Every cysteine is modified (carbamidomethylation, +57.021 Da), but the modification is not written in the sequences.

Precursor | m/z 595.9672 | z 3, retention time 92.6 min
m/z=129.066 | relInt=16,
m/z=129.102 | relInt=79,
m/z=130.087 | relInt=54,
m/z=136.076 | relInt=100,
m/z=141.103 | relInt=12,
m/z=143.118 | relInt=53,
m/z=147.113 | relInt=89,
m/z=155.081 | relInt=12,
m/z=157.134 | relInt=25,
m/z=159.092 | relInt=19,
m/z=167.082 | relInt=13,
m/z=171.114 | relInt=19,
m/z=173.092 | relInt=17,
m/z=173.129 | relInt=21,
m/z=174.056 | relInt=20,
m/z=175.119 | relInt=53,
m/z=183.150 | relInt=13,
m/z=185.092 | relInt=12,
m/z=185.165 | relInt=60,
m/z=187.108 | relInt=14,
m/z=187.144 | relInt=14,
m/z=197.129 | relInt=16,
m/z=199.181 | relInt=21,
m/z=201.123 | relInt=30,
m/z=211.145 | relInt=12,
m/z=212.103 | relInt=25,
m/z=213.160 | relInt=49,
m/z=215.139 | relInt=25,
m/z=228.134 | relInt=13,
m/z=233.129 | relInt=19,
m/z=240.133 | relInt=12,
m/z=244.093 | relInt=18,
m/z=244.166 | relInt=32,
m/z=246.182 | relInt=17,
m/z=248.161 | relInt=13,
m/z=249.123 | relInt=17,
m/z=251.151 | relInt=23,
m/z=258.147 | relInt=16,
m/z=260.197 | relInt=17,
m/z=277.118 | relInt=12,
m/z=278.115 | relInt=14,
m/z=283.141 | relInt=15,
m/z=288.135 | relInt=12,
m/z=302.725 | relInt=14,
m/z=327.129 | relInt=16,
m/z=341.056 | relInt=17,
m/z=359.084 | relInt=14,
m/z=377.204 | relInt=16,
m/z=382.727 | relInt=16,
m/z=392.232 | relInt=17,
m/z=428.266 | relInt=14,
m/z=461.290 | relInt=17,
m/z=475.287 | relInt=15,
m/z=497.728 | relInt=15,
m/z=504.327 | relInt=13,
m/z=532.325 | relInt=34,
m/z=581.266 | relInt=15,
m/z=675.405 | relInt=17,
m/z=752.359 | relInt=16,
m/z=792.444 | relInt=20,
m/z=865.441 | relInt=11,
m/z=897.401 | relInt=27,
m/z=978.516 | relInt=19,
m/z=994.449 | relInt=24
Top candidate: APLHLPYPNDQYTEK - high
Formula: C82H120N20O25
Share of listed intensity explained: 35%
Cleavages seen: 5 of 14
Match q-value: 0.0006
From protein: Intestinal acid PHOsphatase (pho-8, P90949)
Organism: Caenorhabditis elegans
Ions assigned: {"136.076": "imm Y", "147.113": "y1", "129.102": "y1-H2O", "130.087": "y1-NH3", "532.325": "b5", "897.401": "y7", "994.449": "y8", "792.444": "b7", "461.290": "int(PLHL)", "327.129": "int(PND)", "258.147": "y2-H2O", "377.204": "y3", "497.728": "y8++", "504.327": "a5", "141.103": "a2"}

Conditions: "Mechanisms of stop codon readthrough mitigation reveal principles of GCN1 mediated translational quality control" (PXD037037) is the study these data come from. The study covers Caenorhabditis elegans and Homo sapiens. Proteins were proteolysed with trypsin. Fragmentation was carried out by HCD, with Q Exactive HF as the instrument.